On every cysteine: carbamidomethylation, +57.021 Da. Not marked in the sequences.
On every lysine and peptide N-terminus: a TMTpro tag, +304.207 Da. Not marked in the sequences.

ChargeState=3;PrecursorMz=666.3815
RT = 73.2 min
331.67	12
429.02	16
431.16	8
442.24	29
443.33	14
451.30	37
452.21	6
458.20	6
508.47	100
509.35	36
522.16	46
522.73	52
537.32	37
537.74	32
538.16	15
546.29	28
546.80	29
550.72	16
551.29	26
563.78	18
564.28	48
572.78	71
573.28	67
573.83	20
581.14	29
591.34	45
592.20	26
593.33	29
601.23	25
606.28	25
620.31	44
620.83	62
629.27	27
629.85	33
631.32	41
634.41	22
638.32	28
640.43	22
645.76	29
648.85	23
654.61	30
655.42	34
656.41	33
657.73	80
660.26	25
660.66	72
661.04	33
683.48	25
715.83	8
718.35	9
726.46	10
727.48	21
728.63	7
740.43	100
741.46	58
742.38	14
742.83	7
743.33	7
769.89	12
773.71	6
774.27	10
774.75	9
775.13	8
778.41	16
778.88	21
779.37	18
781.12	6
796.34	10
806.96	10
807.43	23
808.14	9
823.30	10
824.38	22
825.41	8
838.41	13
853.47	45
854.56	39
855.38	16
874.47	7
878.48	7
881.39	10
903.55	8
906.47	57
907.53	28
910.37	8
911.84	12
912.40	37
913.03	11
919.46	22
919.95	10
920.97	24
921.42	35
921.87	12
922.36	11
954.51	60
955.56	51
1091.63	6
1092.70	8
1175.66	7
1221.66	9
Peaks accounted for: y8 740.43 | b11^2 657.73 | precursor-18^3 660.66 | b9^2 572.78 | y10 954.51 | y8 M+1 741.46 | b7 906.47 | b8^2 522.16 | b4 591.34 | y9 853.47 | y12^2 or b10-18^2 620.31 | b17^2 912.40 | b10^2 629.85 | y11^2 546.80 | y4 442.24 | b7 M+1 907.53 | y7 683.48 | b11-18^2 648.85 | b15^2 807.43 | a5 634.41 | b14^2 778.88 | b9-18^2 563.78 | y12-17 1221.66 | a7 878.48 | b13^2 742.83 | y16-18^2 781.12 | y11 1091.63
Candidate peptides:
#1 GGTAAPFHTIGGLAGPLR (confidence 99%)
PTMs: only the fixed ones; Molecular formula: C84[13C]7H146N24[15N]2O24; Theoretical neutral mass: 1996.1179 Da; Precursor error: +2.4 ppm; Share of listed intensity explained: 39%; Protein: Uncharacterized protein (KY5_4999, A0A291QES7); Residues: 85-102; Measured neutral mass: 1996.123 Da; Residues the ladder does not order: G1-A4, A5-F7, G12-L13, P16-L17

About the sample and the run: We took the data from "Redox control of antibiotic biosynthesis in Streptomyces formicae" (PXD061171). organism=Streptomyces formicae. Conditions of this sample: material: whole-cell biomass; medium: SFM agar; time: 5 days growth. Proteins were proteolysed with trypsin. Spectra from Orbitrap Eclipse, fragmentation method CID. The fragment scans are low resolution (about ±0.5 m/z).